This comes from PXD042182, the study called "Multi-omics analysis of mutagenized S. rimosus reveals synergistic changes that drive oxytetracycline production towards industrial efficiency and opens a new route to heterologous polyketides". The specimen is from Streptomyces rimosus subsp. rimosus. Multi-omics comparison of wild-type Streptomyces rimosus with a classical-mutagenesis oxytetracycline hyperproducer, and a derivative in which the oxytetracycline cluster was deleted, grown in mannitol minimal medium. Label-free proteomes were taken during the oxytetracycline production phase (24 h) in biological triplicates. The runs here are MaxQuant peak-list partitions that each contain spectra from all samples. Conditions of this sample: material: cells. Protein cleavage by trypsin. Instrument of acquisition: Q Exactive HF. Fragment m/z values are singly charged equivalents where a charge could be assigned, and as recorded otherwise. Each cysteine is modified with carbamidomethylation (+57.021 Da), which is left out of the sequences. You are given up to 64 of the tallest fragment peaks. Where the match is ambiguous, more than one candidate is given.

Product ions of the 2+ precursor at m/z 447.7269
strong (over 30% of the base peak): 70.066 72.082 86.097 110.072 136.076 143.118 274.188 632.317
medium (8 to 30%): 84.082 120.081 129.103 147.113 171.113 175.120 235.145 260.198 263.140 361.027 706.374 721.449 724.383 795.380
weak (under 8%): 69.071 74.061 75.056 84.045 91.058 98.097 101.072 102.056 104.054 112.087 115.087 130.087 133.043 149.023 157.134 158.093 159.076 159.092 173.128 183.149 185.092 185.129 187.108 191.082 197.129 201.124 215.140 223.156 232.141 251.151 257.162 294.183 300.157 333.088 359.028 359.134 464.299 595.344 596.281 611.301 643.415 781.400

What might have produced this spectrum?
VYGWDVR (95%)

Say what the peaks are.
175.120 (y1) | 274.188 (y2) | 632.317 (y5) | 795.380 (y6) | 263.140 (b2) | 158.093 (y1-NH3) | 257.162 (y2-NH3) | 235.145 (a2) | 359.134 (int(GWD)) | 72.082 (imm(V)) | 112.087 (imm(R-NH3)) | 136.076 (imm(Y)) | 159.092 (imm(W))